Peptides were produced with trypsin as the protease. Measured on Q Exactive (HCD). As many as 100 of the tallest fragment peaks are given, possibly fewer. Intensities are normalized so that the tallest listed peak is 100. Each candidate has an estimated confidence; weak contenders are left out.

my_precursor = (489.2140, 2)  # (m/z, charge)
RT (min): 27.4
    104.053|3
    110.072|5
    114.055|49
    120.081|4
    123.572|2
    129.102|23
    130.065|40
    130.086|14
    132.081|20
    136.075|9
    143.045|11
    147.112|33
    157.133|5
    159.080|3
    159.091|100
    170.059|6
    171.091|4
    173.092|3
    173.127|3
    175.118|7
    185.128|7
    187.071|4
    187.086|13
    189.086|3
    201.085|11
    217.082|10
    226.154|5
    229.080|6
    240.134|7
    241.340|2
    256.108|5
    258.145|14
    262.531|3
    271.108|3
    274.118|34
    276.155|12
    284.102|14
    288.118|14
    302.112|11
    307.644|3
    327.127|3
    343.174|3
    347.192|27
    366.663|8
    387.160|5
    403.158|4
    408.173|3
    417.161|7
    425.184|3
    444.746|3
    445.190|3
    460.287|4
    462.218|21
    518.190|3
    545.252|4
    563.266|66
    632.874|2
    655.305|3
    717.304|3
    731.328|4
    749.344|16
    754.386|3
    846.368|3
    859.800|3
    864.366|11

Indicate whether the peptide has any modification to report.
Yes, this peptide carries acetylation on the N-terminus.

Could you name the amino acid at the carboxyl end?
It is lysine (K).

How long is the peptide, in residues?
Peptide length = 8 residues.

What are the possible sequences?
[Acetyl]-ADWTDAEK, probability 99%

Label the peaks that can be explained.
Imm-W at 159.091, y(5) at 563.266, b(1) at 114.055, internal-DW-CO at 274.118, y(1) at 147.112, y(3) at 347.192, y(1)-H2O at 129.102, y(4) at 462.218, y(6) at 749.344, internal-TDA at 288.118, y(1)-NH3 at 130.086, y(2)-H2O at 258.145, y(2) at 276.155, internal-DW at 302.112, y(7) at 864.366, a(2) at 201.085, internal-TD at 217.082, y(6)-NH3^2 at 366.663, internal-TDAE at 417.161, b(2) at 229.080, y(5)-H2O at 545.252, y(6)-H2O at 731.328, internal-DA at 187.071, internal-DWT at 403.158, y(7)-H2O at 846.368, internal-TD-CO at 189.086, internal-DWTD at 518.190, y(4)-NH3 at 445.190

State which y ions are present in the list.
y1, y2, y3, y4, y5, y6 and y7.